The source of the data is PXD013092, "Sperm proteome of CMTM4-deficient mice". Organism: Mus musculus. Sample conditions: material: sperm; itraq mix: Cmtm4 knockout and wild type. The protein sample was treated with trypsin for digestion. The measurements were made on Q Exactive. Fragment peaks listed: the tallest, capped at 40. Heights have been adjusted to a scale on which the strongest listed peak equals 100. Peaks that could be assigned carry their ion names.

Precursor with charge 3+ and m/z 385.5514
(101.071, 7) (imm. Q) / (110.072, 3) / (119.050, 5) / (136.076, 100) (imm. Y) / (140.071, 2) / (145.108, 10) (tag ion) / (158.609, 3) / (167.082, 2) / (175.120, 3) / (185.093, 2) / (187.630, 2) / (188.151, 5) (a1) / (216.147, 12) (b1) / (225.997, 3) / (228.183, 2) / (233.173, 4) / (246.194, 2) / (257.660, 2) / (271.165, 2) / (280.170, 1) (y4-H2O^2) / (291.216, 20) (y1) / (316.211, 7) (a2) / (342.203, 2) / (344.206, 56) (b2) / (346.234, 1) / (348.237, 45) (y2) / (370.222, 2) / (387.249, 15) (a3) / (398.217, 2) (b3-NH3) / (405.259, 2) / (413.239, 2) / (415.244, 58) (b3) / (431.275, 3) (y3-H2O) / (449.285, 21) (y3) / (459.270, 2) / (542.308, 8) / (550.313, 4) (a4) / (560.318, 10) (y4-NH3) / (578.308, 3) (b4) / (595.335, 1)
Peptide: (itraq4)-AQAYQTGK(itraq4)
Confidence in the match: firm, 99%
Calculated monoisotopic mass: 1153.6335 Da | Precursor error: -1.0 ppm | Share of listed intensity explained: 87% | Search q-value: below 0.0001 | Protein: Endoplasmin (Hsp90b1, P08113) | Residues: 664-671